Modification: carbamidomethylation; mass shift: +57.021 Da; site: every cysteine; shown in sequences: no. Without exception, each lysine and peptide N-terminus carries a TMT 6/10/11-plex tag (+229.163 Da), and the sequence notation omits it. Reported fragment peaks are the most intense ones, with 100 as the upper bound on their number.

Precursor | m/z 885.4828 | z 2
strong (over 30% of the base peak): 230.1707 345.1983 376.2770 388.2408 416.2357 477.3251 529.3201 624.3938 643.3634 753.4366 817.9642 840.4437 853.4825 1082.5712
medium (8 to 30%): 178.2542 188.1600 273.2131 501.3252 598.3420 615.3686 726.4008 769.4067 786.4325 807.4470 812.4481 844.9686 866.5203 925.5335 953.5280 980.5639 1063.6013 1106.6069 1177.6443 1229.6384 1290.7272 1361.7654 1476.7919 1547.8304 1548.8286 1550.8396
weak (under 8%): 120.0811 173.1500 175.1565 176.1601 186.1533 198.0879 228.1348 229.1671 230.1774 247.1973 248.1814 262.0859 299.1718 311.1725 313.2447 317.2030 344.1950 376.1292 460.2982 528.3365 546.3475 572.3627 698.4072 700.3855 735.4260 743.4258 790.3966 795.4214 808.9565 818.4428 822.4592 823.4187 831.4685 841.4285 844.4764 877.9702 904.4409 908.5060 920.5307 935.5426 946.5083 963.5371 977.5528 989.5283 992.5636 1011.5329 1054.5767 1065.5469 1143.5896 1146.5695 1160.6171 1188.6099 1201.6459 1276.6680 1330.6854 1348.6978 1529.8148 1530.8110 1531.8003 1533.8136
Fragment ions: F immonium (120.0811); LN internal (228.1348); whole tag (230.1707); NM[Oxidation] internal (262.0859); ALN internal (299.1718); a_1 (317.2030); b_1 (345.1983); NM[Oxidation]N internal (376.1292); y_1 (376.2770); a_2 (388.2408); b_2 (416.2357); y_2-NH3 (460.2982); y_2 (477.3251); a_3 (501.3252); b_3 (529.3201); a_4 (615.3686); y_3 (624.3938); b_4 (643.3634); b_5-CH4SO (726.4008); y_4-H2O (735.4260); y_4 (753.4366); b_5 (790.3966); b_6-CH4SO (840.4437); p-CH4SO++ (853.4825); y_5 (866.5203); b_6 (904.4409); b_7-CH4SO (953.5280); y_6-NH3 (963.5371); y_6 (980.5639); y_7-CH4SO (1063.6013); b_8-CH4SO (1082.5712); b_8 (1146.5695); y_8-CH4SO (1177.6443); b_9-CH4SO (1229.6384); y_9-CH4SO (1290.7272); b_10-CH4SO (1330.6854); y_10-CH4SO (1361.7654)
Proposed peptides: {"DALNM[Oxidation]NLEFTK": 0.99}
Modified residues: oxidation on M5
Intensity explained: 70%
Bonds covered: 10 of 10
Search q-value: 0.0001
Organism: Desulfitobacterium hafniense
Precursor neutral mass: 1768.951 Da
Stretches of unproven order: none

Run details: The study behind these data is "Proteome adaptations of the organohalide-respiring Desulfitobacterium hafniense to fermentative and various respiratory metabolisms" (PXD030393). This sample is of Desulfitobacterium hafniense DCB-2 origin. Experimental condition: strain: DCB-2; material: cells; extract: OFF-Gel peptide fraction; fraction: 01. Digestion: trypsin. Mass spectrometer Orbitrap Fusion Lumos, fragmentation HCD.